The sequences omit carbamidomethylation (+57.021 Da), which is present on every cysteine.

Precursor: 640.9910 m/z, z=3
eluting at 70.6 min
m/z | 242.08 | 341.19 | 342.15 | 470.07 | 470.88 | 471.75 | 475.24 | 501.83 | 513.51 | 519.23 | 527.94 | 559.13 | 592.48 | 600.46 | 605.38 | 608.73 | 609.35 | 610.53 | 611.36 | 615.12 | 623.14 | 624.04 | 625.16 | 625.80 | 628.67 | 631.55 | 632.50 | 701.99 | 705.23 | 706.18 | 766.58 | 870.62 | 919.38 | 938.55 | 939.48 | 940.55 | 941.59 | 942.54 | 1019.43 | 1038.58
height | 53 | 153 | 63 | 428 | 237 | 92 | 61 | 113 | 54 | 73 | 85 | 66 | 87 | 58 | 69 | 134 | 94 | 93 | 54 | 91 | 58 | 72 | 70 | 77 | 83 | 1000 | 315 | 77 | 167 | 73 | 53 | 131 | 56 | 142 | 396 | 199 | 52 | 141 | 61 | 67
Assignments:
519.23  y4
705.23  y5
919.38  y7
501.83  b10++
608.73  b12++
701.99  b13++
870.62  b16++
242.08  b3-NH3
706.18  y5 isotope
Peptide call: GSNLHPLLGIDVWEHAY (0.85)
Monoisotopic mass: 1919.9530 Da | Error: -0.9 ppm | Bond coverage: 4 of 16 | Measured neutral mass: 1919.951 Da | Termini: one end was not made by the enzyme

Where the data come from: Proteolysis was carried out with trypsin. Dissociation method: CID. Fragment m/z values are accurate only to about 0.5.